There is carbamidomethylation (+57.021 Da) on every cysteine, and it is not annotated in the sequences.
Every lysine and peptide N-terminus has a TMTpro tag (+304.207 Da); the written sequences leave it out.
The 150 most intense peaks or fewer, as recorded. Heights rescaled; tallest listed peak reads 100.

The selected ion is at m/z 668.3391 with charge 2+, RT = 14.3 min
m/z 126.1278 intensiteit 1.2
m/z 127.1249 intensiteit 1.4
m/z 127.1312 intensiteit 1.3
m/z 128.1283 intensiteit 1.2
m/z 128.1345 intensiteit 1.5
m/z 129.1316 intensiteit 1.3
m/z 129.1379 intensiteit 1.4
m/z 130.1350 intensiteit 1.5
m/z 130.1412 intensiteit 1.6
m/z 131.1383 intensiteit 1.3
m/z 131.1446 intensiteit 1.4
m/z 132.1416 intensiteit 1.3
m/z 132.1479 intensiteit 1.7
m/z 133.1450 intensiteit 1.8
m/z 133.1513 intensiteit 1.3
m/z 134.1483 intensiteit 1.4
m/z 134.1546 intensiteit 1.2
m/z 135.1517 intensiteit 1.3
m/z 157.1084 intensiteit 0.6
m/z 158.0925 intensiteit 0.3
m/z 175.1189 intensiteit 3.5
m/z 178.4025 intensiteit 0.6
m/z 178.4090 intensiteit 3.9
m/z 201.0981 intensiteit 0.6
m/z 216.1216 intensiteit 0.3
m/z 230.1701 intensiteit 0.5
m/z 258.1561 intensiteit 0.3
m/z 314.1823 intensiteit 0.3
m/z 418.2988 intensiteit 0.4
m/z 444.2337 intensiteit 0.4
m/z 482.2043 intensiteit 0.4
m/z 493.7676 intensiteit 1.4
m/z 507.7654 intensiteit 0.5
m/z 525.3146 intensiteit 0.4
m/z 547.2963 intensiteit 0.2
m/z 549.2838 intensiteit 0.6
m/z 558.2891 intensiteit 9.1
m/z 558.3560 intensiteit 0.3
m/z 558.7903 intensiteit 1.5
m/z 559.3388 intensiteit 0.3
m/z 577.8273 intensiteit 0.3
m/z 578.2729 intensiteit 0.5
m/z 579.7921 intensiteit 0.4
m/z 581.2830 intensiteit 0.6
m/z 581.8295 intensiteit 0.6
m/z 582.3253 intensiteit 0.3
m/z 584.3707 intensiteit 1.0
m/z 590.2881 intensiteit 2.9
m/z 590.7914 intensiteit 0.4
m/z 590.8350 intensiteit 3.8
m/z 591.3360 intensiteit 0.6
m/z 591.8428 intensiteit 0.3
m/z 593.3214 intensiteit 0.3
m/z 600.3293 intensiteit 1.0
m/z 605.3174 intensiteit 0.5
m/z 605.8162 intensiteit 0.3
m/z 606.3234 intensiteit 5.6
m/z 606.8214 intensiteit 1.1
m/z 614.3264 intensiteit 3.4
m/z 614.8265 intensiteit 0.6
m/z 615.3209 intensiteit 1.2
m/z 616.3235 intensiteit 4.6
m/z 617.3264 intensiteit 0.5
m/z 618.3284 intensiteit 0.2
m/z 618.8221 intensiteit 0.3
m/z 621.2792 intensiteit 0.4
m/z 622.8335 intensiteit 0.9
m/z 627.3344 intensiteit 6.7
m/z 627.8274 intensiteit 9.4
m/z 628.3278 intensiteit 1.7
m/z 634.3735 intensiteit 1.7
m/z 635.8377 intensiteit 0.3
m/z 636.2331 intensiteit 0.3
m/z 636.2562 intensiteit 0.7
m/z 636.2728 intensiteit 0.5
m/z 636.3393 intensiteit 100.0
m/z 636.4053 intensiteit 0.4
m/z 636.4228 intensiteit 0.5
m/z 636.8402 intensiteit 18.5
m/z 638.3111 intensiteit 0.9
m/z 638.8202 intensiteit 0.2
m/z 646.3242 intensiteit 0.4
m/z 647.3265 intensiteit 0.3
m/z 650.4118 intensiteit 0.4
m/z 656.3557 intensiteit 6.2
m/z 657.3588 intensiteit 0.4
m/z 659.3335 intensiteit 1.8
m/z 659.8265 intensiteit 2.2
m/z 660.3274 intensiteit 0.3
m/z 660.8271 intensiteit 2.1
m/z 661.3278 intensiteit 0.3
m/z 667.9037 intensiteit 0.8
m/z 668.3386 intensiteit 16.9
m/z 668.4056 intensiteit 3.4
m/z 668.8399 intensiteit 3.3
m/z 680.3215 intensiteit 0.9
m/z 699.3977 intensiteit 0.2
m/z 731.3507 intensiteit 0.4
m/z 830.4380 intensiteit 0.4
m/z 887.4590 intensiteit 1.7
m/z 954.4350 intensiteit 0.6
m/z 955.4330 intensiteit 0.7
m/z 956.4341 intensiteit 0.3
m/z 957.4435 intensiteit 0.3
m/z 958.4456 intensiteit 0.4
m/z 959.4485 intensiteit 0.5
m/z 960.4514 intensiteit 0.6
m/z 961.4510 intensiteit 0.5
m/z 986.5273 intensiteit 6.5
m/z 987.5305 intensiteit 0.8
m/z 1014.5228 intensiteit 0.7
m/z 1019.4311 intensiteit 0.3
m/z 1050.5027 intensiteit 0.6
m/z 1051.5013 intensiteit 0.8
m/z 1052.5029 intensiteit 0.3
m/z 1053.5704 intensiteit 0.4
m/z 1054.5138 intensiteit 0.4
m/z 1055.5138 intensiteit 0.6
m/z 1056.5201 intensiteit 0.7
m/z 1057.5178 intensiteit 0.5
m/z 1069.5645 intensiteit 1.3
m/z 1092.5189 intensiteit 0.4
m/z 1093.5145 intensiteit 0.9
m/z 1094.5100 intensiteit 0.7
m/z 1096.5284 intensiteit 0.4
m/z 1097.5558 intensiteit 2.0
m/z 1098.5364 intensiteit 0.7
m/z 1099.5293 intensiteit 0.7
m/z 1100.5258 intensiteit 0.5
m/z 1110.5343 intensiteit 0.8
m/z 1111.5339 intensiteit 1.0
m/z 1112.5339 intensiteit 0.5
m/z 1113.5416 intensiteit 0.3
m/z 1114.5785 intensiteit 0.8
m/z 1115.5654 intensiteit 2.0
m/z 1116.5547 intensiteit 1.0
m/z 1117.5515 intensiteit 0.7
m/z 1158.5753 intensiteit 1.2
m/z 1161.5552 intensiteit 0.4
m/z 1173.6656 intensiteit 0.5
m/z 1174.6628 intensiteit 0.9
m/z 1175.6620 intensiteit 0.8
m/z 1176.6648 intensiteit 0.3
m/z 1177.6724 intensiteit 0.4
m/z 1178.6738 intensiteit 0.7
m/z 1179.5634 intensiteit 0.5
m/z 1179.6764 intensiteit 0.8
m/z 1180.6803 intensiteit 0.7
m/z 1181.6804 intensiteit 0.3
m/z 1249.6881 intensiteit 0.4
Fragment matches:
  126.1278 reporter ion
  127.1249 reporter ion
  127.1312 reporter ion
  128.1283 reporter ion
  128.1345 reporter ion
  129.1316 reporter ion
  129.1379 reporter ion
  130.1350 reporter ion
  130.1412 reporter ion
  131.1383 reporter ion
  131.1446 reporter ion
  132.1416 reporter ion
  132.1479 reporter ion
  133.1450 reporter ion
  133.1513 reporter ion
  134.1483 reporter ion
  134.1546 reporter ion
  135.1517 reporter ion
  157.1084 y1-H2O
  158.0925 y1-NH3
  175.1189 y1
  258.1561 y2-CH4SO
  418.2988 b1
  616.3235 y5-CH4SO
  617.3264 y5-CH4SO isotope
  618.3284 y5-CH4SO 2nd isotope
  636.3393 p-CH4SO++
  636.8402 p-CH4SO++ isotope
  656.3557 b3
  657.3588 b3 isotope
  659.3335 p-H2O++
  659.8265 p-NH3++
  660.3274 p-NH3++ isotope
  668.3386 p++
  668.8399 p++ isotope
  680.3215 y5
  986.5273 a6
  987.5305 a6 isotope
  1014.5228 b6
  1097.5558 b7-CH4SO
  1161.5552 b7
Likeliest peptide: LTDCVVM[Oxidation]R + a sodium ion in place of a proton (+21.982 Da) (site open)
Certainty: very low, 30%

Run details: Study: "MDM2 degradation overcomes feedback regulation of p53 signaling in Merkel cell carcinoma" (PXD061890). Sample origin: Homo sapiens. Digested with trypsin. The measurements used Orbitrap Fusion Lumos as the mass spectrometer and HCD for fragmentation.